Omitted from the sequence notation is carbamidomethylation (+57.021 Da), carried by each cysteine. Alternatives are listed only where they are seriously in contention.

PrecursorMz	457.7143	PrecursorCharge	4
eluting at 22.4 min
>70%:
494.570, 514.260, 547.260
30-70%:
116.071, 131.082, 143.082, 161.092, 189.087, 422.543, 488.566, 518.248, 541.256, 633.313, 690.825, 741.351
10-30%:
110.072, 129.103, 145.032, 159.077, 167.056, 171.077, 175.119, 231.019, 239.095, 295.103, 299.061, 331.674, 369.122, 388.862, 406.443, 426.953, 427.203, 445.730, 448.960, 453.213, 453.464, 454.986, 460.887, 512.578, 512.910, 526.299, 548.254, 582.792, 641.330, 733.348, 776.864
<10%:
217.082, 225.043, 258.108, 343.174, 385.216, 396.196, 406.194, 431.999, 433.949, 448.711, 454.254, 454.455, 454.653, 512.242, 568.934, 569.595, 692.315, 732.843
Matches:
- STSATDTHHVEMARER 99%
PTMs: none
Elemental formula: C72H118N26O28S
Theoretical neutral mass: 1826.8330 Da
Precursor mass error: -2.7 ppm
Bond coverage: 11 of 15
Protein's organism: Homo sapiens
Observed mass: 1826.828 Da
Order taken from the database: S1-T2, M12-E15
Peak identities:
175.12	y(1)
331.67	y(5)^2+
396.20	y(6)^2+
445.73	y(7)^2+
514.26	y(8)^2+
343.17	y(8)^3+
582.79	y(9)^2+
388.86	y(9)^3+
633.31	y(10)^2+
422.54	y(10)^3+
690.83	y(11)^2+
460.89	y(11)^3+
741.35	y(12)^2+
494.57	y(12)^3+
776.86	y(13)^2+
518.25	y(13)^3+
547.26	y(14)^3+
189.09	b(2)
732.84	y(12)-NH3^2+
171.08	b(2)-H2O
258.11	b(3)-H2O
161.09	a(2)
453.21	parent-H2O^4+
453.46	parent-NH3^4+
131.08	int SA-CO
159.08	int SA
217.08	int TD
110.07	immonium H
733.35	y(12)-NH3^2+ isotope

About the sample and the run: This sample is of Homo sapiens origin. Proteins were proteolysed with trypsin. Fragmentation was done with HCD.